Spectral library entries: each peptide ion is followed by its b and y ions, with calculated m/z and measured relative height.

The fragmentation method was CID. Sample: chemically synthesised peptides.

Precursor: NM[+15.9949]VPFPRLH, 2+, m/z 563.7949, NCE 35
262.086	30	b2
361.154	27	b3
383.722	4	y6²⁺
425.262	2	y3
433.256	4	y7²⁺
458.207	2	b4
486.260	3	b8²⁺
506.773	10	y8²⁺
522.315	12	y4
605.275	3	b5
669.383	3	y5
702.328	3	b6
766.436	100	y6
858.429	2	b7
865.504	14	y7
971.513	8	b8
1012.540	1	y8

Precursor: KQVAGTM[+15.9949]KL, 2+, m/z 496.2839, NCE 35
257.161	11	b2
260.197	14	y2
283.154	6	y5²⁺
293.171	3	b6²⁺
318.673	6	y6²⁺
356.229	33	b3
366.689	11	b7²⁺
368.207	6	y7²⁺
407.232	19	y3
427.266	36	b4
430.737	56	b8²⁺
432.236	31	y8²⁺
484.288	56	b5
508.280	8	y4
565.301	39	y5
585.336	22	b6
636.339	86	y6
732.371	61	b7
735.407	81	y7
860.466	14	b8
863.466	100	y8

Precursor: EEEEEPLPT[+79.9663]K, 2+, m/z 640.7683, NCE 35
259.092	25	b2
328.127	9	y2
388.135	15	b3
425.180	100	y3
511.726	7	y8²⁺
517.178	4	b4
538.264	14	y4
576.247	1	y9²⁺
635.316	8	y5
646.220	1	b5
764.359	18	y6
856.357	16	b7
893.402	7	y7
1022.444	6	y8

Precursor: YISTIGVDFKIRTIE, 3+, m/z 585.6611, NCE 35
277.155	5	b2
453.774	3	y7²⁺
645.874	1	y11²⁺
696.398	2	y12²⁺
697.396	2	b12²⁺
739.914	100	y13²⁺
796.456	2	y14²⁺

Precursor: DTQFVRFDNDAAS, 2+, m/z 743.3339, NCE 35
345.140	2	b3
477.194	2	y5
492.209	6	b4
571.267	1	y10²⁺
591.277	9	b5
592.221	7	y6
619.775	3	b10²⁺
635.297	6	y11²⁺
655.294	30	b11²⁺
685.820	12	y12²⁺
690.813	100	b12²⁺
747.378	1	b6
894.447	11	b7
895.390	19	y8
994.459	6	y9
1009.474	3	b8
1123.517	5	b9
1141.527	5	y10
1238.544	4	b10
1309.581	5	b11

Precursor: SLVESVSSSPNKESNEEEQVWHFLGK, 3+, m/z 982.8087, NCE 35
300.192	2	b3
317.218	3	y3
429.234	3	b4
464.287	11	y4
507.780	3	y8²⁺
516.266	3	b5
572.301	3	y9²⁺
601.346	15	y5
615.335	2	b6
636.822	4	y10²⁺
672.836	1	b13²⁺
701.344	2	y11²⁺
702.367	4	b7
758.365	4	y12²⁺
773.373	1	b15²⁺
787.425	35	y6
789.399	3	b8
801.881	4	y13²⁺
837.894	4	b16²⁺
866.402	4	y14²⁺
876.431	1	b9
886.493	17	y7
902.416	3	b17²⁺
930.450	7	y15²⁺
966.937	5	b18²⁺
973.484	7	b10
1014.552	10	y8
1030.966	2	b19²⁺
1035.998	40	y17²⁺
1079.514	31	y18²⁺
1080.501	21	b20²⁺
1087.527	1	b11
1123.030	36	y19²⁺
1143.595	14	y9
1166.546	100	y20²⁺
1173.540	5	b21²⁺
1216.080	33	y21²⁺
1242.070	23	b22²⁺
1259.596	47	y22²⁺
1272.637	12	y10
1315.604	20	b23²⁺
1324.117	31	y23²⁺
1344.664	7	b13
1372.146	31	b24²⁺
1373.651	18	y24²⁺
1400.657	8	b25²⁺
1401.680	7	y11
1431.696	4	b14
1515.723	2	y12
1545.739	5	b15
1602.755	4	y13
1674.782	3	b16
1731.797	3	y14
1803.824	2	b17
1932.867	1	b18

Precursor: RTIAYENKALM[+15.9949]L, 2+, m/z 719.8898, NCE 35
279.137	27	y2
371.240	13	b3
392.221	13	y3
442.277	40	b4
463.258	7	y4
488.764	100	b8²⁺
524.283	27	b9²⁺
580.825	93	b10²⁺
591.353	20	y5
605.341	60	b5
654.342	100	b11²⁺
705.396	27	y6
734.383	60	b6
834.439	13	y7
848.426	33	b7
976.521	87	b8
997.502	7	y8
1047.558	67	b9
1160.642	87	b10

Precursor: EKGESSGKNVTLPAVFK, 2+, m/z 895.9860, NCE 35
294.181	16	y2
315.166	3	b3
393.250	8	y3
444.209	3	b4
459.220	2	b9²⁺
464.287	5	y4
494.795	3	y9²⁺
561.340	100	y5
618.273	5	b6
664.346	5	b13²⁺
674.424	23	y6
675.294	11	b7
699.865	6	b14²⁺
738.906	9	y14²⁺
749.399	28	b15²⁺
767.417	77	y15²⁺
775.471	42	y7
803.389	20	b8
822.933	45	b16²⁺
831.465	70	y16²⁺
874.540	30	y8
917.432	3	b9
988.583	36	y9
1016.501	16	b10
1116.678	11	y10
1117.548	16	b11
1173.699	16	y11
1230.632	83	b12
1260.731	17	y12
1347.763	22	y13
1398.722	11	b14
1497.791	30	b15
1533.827	3	y15
1644.859	3	b16

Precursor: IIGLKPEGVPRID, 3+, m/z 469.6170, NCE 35
227.175	6	b2
454.284	1	b9²⁺
500.283	4	y4
590.838	100	y11²⁺
647.380	5	y12²⁺

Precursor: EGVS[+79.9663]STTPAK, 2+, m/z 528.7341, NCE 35
218.150	4	y2
286.140	1	b3
315.203	70	y3
416.250	13	y4
435.702	2	y8²⁺
453.138	20	b4
464.213	2	y9²⁺
517.298	11	y5
604.330	5	y6
742.266	100	b7
771.328	8	y7

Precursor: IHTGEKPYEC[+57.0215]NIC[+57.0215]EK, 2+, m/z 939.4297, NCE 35
352.198	9	b3
409.219	3	b4
436.186	15	y3
463.740	3	b8²⁺
476.697	5	y7²⁺
528.261	3	b9²⁺
538.262	21	b5
549.270	8	y4
606.755	3	y9²⁺
608.277	3	b10²⁺
663.313	8	y5
665.298	7	b11²⁺
666.357	29	b6
670.802	7	y10²⁺
721.840	5	b12²⁺
735.324	5	y11²⁺
763.834	9	y12²⁺
801.856	12	b13²⁺
814.358	57	y13²⁺
823.344	20	y6
866.377	31	b14²⁺
882.888	23	y14²⁺
926.473	1	b8
952.386	4	y7
1055.516	17	b9
1115.450	4	y8
1212.502	100	y9
1215.546	8	b10
1329.589	8	b11
1340.597	17	y10
1442.673	21	b12
1469.640	5	y11
1526.661	17	y12
1602.704	4	b13
1627.709	17	y13

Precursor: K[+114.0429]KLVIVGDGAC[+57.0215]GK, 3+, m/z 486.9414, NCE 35
204.134	2	y2
292.200	2	b4²⁺
304.129	3	y6²⁺
332.640	4	y7²⁺
348.742	27	b5²⁺
364.165	8	y3
371.240	2	b2
382.174	50	y8²⁺
398.276	82	b6²⁺
426.787	33	b7²⁺
435.202	6	y4
438.716	6	y9²⁺
492.223	14	y5
512.811	8	b9²⁺
548.330	5	b10²⁺
583.393	25	b4
607.250	31	y6
608.840	2	y12²⁺
628.345	4	b11²⁺
656.856	1	b12²⁺
664.272	100	y7
696.477	45	b5
763.340	18	y8
795.545	10	b6
852.567	1	b7